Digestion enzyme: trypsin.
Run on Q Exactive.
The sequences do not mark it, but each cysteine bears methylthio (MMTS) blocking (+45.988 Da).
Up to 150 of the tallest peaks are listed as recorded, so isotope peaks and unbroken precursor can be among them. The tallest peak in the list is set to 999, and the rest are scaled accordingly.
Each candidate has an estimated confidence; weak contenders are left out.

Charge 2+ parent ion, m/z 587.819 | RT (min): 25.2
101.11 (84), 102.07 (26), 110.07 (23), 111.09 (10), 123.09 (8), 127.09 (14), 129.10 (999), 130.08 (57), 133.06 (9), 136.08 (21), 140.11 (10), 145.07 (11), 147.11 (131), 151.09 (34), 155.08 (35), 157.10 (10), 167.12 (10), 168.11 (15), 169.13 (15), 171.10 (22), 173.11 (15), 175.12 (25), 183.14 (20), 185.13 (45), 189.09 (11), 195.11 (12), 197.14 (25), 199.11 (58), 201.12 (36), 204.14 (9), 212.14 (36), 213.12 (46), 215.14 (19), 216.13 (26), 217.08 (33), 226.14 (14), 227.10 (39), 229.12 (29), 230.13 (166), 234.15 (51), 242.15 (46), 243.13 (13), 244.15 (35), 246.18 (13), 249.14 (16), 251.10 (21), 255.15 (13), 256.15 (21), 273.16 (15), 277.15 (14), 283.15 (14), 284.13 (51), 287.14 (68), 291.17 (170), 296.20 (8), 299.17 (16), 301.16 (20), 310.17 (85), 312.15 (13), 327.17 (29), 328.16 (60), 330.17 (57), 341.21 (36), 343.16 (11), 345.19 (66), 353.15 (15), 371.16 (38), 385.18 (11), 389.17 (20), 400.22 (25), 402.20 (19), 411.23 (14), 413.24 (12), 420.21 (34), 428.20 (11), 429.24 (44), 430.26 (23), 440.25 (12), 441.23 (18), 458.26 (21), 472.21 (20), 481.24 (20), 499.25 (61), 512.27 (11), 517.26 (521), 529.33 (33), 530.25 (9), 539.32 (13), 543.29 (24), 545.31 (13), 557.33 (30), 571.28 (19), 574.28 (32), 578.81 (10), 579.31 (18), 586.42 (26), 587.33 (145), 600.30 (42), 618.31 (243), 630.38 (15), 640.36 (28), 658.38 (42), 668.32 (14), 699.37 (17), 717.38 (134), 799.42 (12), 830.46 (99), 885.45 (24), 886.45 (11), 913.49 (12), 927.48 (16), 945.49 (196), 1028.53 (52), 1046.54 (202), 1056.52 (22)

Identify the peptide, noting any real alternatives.
KTDLVTPEGSK (0.99)

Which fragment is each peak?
[(147.11, "y1"), (234.15, "y2"), (291.17, "y3"), (420.21, "y4"), (517.26, "y5"), (618.31, "y6"), (717.38, "y7"), (830.46, "y8"), (945.49, "y9"), (1046.54, "y10"), (458.26, "b4"), (557.33, "b5"), (658.38, "b6"), (1028.53, "b10"), (129.10, "y1-H2O"), (216.13, "y2-H2O"), (273.16, "y3-H2O"), (402.20, "y4-H2O"), (499.25, "y5-H2O"), (600.30, "y6-H2O"), (699.37, "y7-H2O"), (927.48, "y9-H2O"), (212.14, "b2-H2O"), (213.12, "b2-NH3"), (440.25, "b4-H2O"), (441.23, "b4-NH3"), (539.32, "b5-H2O"), (640.36, "b6-H2O"), (101.11, "a1"), (430.26, "a4"), (630.38, "a6"), (578.81, "precursor-H2O^2"), (579.31, "precursor-NH3^2"), (199.11, "int TP"), (201.12, "int VT"), (227.10, "int PE"), (229.12, "int DL"), (312.15, "int TDL-H2O"), (330.17, "int TDL")]

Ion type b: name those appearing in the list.
b4, b5, b6 and b10.

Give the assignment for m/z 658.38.
The peak at m/z 658.38 belongs to b6, i.e. the first 6 residues (KTDLVT), charge 1+.